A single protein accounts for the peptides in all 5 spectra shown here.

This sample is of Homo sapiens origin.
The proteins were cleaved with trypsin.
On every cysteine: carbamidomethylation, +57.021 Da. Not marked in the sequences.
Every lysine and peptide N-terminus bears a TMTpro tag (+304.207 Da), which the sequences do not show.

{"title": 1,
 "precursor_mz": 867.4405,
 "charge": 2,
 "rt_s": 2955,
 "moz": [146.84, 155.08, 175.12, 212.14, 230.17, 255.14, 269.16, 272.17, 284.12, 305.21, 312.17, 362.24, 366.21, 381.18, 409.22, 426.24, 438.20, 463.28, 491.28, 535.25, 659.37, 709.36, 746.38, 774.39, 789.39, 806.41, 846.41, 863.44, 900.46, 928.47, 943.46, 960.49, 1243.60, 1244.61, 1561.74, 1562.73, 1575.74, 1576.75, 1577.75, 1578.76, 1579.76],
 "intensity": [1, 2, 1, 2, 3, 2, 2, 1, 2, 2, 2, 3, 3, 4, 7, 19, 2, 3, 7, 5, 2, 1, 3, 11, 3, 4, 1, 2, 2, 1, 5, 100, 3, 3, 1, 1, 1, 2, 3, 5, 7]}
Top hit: GEPADPGPPGEPGPR, 0.99
Identified fragments:
960.49: y10
426.24: y4
774.39: b5
491.28: b2
409.22: y4-NH3
943.46: y10-NH3
535.25: internal PADPGP
381.18: internal PADP
806.41: y8
789.39: y8-NH3
463.28: a2
1244.61: y13 13C
362.24: b1
1243.60: y13
255.14: y2-NH3
284.12: internal PAD
863.44: y9
155.08: internal PG
438.20: internal PADPG
659.37: b4
312.17: y3-NH3
305.21: whole tag
928.47: b7
709.36: y7
175.12: y1
846.41: y9-NH3
272.17: y2

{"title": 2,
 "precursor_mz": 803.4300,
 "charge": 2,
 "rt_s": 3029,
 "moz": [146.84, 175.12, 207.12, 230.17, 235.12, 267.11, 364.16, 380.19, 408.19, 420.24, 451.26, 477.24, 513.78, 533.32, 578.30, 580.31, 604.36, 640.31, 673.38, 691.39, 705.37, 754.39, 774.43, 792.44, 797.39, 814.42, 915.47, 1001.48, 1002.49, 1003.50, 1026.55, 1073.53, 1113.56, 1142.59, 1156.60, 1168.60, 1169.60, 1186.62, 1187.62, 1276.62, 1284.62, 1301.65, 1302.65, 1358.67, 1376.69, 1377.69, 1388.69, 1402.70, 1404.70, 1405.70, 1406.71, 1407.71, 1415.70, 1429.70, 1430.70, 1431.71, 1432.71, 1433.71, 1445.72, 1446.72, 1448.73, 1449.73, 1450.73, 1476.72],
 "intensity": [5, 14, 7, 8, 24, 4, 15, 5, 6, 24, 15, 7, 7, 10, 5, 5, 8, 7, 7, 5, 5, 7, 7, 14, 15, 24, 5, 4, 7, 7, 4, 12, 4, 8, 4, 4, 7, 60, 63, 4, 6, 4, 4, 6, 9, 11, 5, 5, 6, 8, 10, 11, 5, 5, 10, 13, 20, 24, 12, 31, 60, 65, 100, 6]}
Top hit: DIASTPHELYR, 0.99
Identified fragments:
1187.62: y10 13C
1186.62: y10
420.24: b1
814.42: y6
797.39: y6-NH3
451.26: y3
364.16: internal PHE
792.44: b5
175.12: y1
1073.53: y9
533.32: b2
604.36: b3
673.38: b4-H2O
774.43: b5-H2O
1003.50: y8 13C
477.24: internal PHEL
1169.60: y10-NH3
640.31: internal PHELY
513.78: b7++
1002.49: y8
915.47: y7
691.39: b4
380.19: internal HEL
580.31: y4
578.30: b8++
1168.60: y10-H2O
1026.55: b7

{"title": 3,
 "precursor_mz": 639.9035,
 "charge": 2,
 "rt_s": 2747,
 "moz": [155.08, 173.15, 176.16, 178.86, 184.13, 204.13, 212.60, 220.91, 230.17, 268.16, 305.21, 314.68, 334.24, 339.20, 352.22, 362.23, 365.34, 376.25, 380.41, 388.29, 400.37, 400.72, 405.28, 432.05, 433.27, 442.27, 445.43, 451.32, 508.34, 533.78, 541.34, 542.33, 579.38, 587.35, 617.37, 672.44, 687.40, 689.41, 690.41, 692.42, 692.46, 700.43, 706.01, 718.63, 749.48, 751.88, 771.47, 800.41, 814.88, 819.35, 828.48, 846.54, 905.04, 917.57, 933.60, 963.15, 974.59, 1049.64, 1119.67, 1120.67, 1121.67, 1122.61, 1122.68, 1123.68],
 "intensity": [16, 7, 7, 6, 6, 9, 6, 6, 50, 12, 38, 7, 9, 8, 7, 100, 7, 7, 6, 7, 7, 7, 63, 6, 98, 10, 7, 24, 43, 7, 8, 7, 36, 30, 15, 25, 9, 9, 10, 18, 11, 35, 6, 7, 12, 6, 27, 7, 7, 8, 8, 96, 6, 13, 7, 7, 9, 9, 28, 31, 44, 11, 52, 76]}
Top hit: GAPGLAGK, 0.99
Identified fragments:
362.23: b1
433.27: b2
846.54: y6
405.28: a2
508.34: y2
305.21: whole tag
579.38: y3
700.43: b5
587.35: b4
771.47: b6
672.44: a5
451.32: y1
155.08: internal PG
917.57: y7
749.48: y5
268.16: internal PGL
692.46: y4
334.24: a1
828.48: b7
339.20: internal APGL

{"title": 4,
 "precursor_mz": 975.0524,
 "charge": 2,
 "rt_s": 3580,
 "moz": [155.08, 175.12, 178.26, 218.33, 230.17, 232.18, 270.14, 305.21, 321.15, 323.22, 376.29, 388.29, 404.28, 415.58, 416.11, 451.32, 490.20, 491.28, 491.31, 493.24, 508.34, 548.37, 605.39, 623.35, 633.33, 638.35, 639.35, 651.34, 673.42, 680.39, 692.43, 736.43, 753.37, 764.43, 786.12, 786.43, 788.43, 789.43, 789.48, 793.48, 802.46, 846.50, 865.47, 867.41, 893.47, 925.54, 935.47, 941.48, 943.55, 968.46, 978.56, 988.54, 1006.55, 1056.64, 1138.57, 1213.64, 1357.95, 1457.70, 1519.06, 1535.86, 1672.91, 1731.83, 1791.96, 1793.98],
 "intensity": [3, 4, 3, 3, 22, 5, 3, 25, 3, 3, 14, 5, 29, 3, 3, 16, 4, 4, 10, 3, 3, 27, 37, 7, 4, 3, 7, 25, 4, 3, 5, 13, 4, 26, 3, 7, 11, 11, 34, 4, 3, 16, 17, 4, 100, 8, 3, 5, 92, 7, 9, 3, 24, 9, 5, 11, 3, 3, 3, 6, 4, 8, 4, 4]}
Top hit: VSCLEIPGPSGPK, 0.99
Identified fragments:
893.47: b5
943.55: y7
605.39: y3
789.48: y5
404.28: b1
548.37: y2
764.43: b4
305.21: whole tag
651.34: b3
1006.55: b6
865.47: a5
846.50: y6
451.32: y1
376.29: a1
736.43: a4
491.31: b2
978.56: a6
1056.64: y8
925.54: y7-H2O
623.35: a3
692.43: y4
633.33: b3-H2O
490.20: internal SCLE
155.08: internal PG
988.54: b6-H2O
493.24: internal PGPSGP

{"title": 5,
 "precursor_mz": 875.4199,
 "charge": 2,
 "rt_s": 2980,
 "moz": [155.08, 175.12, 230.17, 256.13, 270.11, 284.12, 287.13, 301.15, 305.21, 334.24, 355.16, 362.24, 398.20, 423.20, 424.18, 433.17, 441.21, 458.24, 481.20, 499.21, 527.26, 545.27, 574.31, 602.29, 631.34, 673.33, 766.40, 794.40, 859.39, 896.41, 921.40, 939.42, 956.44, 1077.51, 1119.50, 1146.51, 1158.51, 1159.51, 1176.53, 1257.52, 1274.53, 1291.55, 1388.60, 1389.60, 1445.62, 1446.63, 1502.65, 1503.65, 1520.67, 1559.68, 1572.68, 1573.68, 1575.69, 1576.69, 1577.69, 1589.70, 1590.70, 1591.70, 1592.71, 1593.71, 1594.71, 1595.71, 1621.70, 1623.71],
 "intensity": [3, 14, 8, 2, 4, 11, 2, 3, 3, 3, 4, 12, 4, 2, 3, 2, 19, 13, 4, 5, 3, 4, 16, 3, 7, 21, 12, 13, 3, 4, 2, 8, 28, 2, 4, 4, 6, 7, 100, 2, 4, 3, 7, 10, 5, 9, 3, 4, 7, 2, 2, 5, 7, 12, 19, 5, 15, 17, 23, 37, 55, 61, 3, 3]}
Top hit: GPDGYPGEAGSPGER, 0.99
Identified fragments:
1176.53: y12
956.44: y10
673.33: y7
441.21: y4-NH3
574.31: b3
175.12: y1
794.40: b5
458.24: y4
766.40: a5
362.24: b1
284.12: internal PGE
1389.60: y14 13C
939.42: y10-NH3
1388.60: y14
631.34: b4
1159.51: y12-H2O 13C
1158.51: y12-H2O
499.21: internal PGEAGS
1274.53: y13-NH3
270.11: internal PDG
545.27: y5
355.16: internal PGEA
1119.50: y11
1291.55: y13
305.21: whole tag
527.26: y5-H2O
155.08: internal PG
859.39: y9
334.24: a1
602.29: y6
433.17: internal PDGY
1077.51: b8
287.13: y2-NH3

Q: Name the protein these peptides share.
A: Collagen alpha-2(VI) chain (COL6A2, P12110).

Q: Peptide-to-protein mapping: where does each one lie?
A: DIASTPHELYR (203-213), VSCLEIPGPSGPK (249-261), GAPGLAGK (319-326), GPDGYPGEAGSPGER (352-366), GEPADPGPPGEPGPR (555-569).

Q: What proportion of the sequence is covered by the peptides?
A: The covered part amounts to 62 of 1019 residues (6%).